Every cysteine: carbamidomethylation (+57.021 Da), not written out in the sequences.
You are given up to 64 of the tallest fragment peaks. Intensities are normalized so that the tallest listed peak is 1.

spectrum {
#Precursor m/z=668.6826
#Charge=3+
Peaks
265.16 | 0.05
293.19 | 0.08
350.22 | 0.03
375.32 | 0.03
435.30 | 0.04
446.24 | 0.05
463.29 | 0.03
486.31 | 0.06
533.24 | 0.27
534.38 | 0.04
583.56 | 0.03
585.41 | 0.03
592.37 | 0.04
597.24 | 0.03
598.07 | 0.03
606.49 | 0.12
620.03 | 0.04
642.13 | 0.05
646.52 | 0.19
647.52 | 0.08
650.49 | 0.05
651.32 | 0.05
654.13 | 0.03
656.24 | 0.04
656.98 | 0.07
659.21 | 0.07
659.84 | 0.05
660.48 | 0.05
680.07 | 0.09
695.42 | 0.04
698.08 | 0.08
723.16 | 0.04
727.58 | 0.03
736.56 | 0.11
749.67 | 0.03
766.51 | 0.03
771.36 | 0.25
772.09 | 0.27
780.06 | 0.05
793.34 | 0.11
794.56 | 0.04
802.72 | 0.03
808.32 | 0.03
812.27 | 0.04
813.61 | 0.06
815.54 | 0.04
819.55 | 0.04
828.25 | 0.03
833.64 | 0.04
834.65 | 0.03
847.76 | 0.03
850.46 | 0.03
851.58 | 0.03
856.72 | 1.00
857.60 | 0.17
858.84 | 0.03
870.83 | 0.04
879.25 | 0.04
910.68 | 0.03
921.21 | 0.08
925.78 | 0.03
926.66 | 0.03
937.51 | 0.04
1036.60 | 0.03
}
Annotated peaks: y3+ +SIR 375.32; y4+ +A 446.24; y5+ +S 533.24; y6+ +I 646.52; y7+ +F 793.34; y15++ 856.72; b2+ +YE 293.19; b3+ +G 350.22; b4+ +I 463.29; b6+ +FR 766.51; b10++ 606.49; b11++ +F 680.07; b12++ +I 736.56; a2+ 265.16; y5+ isotope 534.38; y6+ isotope 647.52
Ranking:
1. YEGIFRPNSFFISASIR [99%]
Molecular formula: C94H138N24O25
Calculated mass: 2003.0265 Da
Error: -0.3 ppm
Matched intensity: 48%
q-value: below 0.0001
Observed mass: 2003.026 Da

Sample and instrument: The sample is from Magallana gigas. Protein cleavage by trypsin. Fragment m/z values are accurate only to about 0.5.